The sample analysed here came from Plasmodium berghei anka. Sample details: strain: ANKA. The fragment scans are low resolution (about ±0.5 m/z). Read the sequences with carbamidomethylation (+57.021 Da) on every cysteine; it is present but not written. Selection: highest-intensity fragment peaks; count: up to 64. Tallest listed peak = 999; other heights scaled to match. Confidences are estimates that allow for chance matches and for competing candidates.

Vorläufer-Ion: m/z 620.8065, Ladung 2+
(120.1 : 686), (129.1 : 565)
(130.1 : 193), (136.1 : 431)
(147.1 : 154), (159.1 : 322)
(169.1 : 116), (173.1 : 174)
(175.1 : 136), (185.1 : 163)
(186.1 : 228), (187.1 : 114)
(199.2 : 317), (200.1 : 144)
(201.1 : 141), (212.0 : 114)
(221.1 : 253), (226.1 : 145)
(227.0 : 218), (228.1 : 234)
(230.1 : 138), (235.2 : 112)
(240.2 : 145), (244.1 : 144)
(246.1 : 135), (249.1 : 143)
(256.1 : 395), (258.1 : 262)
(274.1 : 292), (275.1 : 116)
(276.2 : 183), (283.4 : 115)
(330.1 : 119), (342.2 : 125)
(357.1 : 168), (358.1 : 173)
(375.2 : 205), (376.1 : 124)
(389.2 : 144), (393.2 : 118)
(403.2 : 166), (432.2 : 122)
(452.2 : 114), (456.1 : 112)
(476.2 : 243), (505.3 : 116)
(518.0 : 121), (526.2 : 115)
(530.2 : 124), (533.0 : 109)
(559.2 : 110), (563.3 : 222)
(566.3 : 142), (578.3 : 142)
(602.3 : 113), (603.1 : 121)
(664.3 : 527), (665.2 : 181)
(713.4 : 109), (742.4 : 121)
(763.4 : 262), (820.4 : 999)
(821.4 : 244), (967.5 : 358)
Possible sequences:
- N[Deamidated]GTFGVTSSIEK	firm
Mods: deamidation on N1
Elemental formula: C53H85N13O21
Error: +0.1 ppm
Matched intensity: 49%
Bond coverage: 10 of 11
Measured neutral mass: 1239.598 Da
Order taken from the database: N1-G2
Peak assignments: 147.1 [y(1)], 276.2 [y(2)], 389.2 [y(3)], 476.2 [y(4)], 563.3 [y(5)], 664.3 [y(6)], 763.4 [y(7)], 820.4 [y(8)], 967.5 [y(9)], 173.1 [b(2)], 274.1 [b(3)], 129.1 [y(1)-H2O], 258.1 [y(2)-H2O], 256.1 [b(3)-H2O], 403.2 [b(4)-H2O], 559.2 [b(6)-H2O], 246.1 [a(3)], 393.2 [a(4)], 120.1 [imm(F)], 665.2 [y(6) iso1], 821.4 [y(8) iso1]